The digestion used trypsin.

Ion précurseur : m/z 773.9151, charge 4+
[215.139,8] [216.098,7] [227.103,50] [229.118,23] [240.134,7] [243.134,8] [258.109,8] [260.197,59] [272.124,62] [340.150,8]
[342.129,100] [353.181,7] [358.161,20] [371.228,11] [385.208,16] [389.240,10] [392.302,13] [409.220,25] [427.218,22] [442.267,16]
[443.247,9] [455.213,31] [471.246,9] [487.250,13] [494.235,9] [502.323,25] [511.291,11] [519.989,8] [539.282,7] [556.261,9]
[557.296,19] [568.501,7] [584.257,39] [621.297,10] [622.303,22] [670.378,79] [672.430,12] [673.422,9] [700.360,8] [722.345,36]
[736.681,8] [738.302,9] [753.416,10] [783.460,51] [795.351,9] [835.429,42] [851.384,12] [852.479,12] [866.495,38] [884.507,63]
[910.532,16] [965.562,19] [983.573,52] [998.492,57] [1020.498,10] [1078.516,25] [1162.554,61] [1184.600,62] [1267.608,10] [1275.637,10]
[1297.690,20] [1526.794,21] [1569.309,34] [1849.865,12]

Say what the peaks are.
260.197  y2
389.240  y3
502.323  y4
672.430  y6
910.532  y8
1184.600  y10
1297.690  y11
1526.794  y13
442.267  b4
557.296  b5
670.378  b6
783.460  b7
884.507  b8
983.573  b9
371.228  y3-H2O
998.492  y17-NH3++
539.282  b5-H2O
866.495  b8-H2O
965.562  b9-H2O
215.139  int(IT)
227.103  int(PE)
229.118  int(LD)
243.134  int(EL)
340.150  int(ELD-H2O)
342.129  int(PED)
358.161  int(ELD)
409.220  int(HTGL)
427.218  int(TVPE)
443.247  int(DLIT)
455.213  int(PEDL)
471.246  int(ELDL)
584.257  int(PEDLE)

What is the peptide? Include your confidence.
AKELDLITVPEDLETQLNC[Carbamidomethyl]HTGLLEIK (prob. 90%)

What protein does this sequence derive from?
TGc domain-containing protein (A0A5K4F232), residues 552 to 578.

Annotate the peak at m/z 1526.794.
The signal at m/z 1526.794 corresponds to y13, namely the last 13 residues (TQLNCHTGLLEIK), charge 1+.

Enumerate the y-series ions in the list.
y2, y3, y4, y6, y8, y10, y11 and y13.